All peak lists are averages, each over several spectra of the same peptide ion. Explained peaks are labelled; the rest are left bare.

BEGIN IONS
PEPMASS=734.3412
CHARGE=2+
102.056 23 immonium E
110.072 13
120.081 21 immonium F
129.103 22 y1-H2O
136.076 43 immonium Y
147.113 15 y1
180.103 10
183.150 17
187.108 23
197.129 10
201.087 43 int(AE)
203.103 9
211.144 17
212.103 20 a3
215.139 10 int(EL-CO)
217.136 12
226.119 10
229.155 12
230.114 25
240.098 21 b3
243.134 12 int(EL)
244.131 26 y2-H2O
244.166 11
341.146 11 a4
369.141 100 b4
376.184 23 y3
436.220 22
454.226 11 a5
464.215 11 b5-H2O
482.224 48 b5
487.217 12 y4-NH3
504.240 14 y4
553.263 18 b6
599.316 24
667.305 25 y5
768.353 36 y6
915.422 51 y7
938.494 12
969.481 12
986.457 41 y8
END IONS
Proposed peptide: E(pyro)GAELAFTYQNDK
Confidence: 99%
Runners-up: none found
Modified residues: cyclisation to pyroglutamate on E1
Calculated monoisotopic mass: 1466.6678 Da
Matched intensity: 73%
Bonds covered: 9 of 12
Protein match: Enoyl-[acyl-carrier-protein] reductase [NADH] FabI (fabI, P0AEK4)
Position in protein: 31-43
Residues whose order the peaks leave open: E1-A3, N11-D12

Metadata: Origin (species): Escherichia coli. Ion dissociation was performed by HCD.